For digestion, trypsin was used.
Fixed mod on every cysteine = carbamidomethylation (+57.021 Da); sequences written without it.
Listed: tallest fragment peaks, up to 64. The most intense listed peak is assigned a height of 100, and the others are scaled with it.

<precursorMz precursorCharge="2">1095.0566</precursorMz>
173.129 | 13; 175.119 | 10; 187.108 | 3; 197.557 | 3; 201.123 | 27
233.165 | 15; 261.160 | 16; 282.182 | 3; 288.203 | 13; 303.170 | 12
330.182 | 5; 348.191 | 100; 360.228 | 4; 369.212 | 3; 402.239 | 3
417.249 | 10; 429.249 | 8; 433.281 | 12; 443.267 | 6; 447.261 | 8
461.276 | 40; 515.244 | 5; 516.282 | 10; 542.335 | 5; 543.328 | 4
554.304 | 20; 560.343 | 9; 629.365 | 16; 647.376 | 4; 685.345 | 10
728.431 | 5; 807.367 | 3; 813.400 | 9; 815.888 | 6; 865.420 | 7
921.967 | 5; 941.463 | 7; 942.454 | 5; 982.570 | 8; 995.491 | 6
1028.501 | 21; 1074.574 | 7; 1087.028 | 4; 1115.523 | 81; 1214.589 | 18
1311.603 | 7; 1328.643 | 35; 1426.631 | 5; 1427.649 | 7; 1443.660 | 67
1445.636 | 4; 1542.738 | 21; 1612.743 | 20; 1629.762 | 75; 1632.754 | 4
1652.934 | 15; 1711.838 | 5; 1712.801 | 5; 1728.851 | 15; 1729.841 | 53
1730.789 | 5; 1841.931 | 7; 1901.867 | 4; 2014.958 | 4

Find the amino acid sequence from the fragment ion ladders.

The precursor at m/z 1095.0566, charge 2+, has a neutral mass of 2188.099 Da.

y series, C-terminal end first, starting from the mass of water plus a proton (19.018):
y1 175.119: +156.101 = R
y2 288.203: +113.084 = L/I
y3 417.249: +129.046 = E
y4 554.304: +137.055 = H
y5 685.345: +131.041 = M
y6 813.400: +128.055 = Q
y7 941.463: +128.063 = Q
y8 1028.501: +87.038 = S
y9 1115.523: +87.022 = S
y10 1214.589: +99.066 = V
y11 1328.643: +114.054 = N
y12 1443.660: +115.017 = D
y13 1542.738: +99.078 = V
y14 1629.762: +87.024 = S
y16 1841.931: +212.169 = tentatively L/I + V, order unknown
How far from the last y ion to MH+? 347.17 = residues not identified by this step

b ions read from the N-terminal end; the starting point is a proton (1.007):
b2 201.123: +200.116 = tentatively L/I + S, or T + V, order unknown
b3 348.191: +147.068 = F
b4 461.276: +113.085 = L/I
b5 560.343: +99.067 = V
b6 647.376: +87.033 = S
b? 1074.574: +427.198 = residues not identified by this step

What the steps support is <200.116>FLVSVDNVSSQQMHELR; they leave the rest open. Read L as L or I.

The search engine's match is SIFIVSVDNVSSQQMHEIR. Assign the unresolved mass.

SI weighs 200.116, for the gap of 200.116.
Its calculated mass is 2188.095 Da, and the precursor gives 2188.099.

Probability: 99%
Fragment annotation: 173.129 is a2 | 175.119 is y1 | 187.108 is internal-VS | 201.123 is b2 | 233.165 is internal-IF-CO | 261.160 is internal-IF | 288.203 is y2 | 330.182 is b3-H2O | 348.191 is b3 | 360.228 is internal-FIV | 417.249 is y3 | 433.281 is a4 | 443.267 is b4-H2O | 447.261 is internal-FIVS | 461.276 is b4 | 542.335 is b5-H2O | 554.304 is y4 | 560.343 is b5 | 629.365 is b6-H2O | 647.376 is b6 | 685.345 is y5 | 728.431 is b7-H2O | 813.400 is y6 | 941.463 is y7 | 942.454 is b17-H2O 2+ | 1028.501 is y8 | 1074.574 is b10 | 1115.523 is y9 | 1214.589 is y10 | 1311.603 is y11-NH3 | 1328.643 is y11 | 1426.631 is y12-NH3 | 1443.660 is y12 | 1542.738 is y13 | 1612.743 is y14-NH3 | 1629.762 is y14 | 1728.851 is y15 | 1841.931 is y16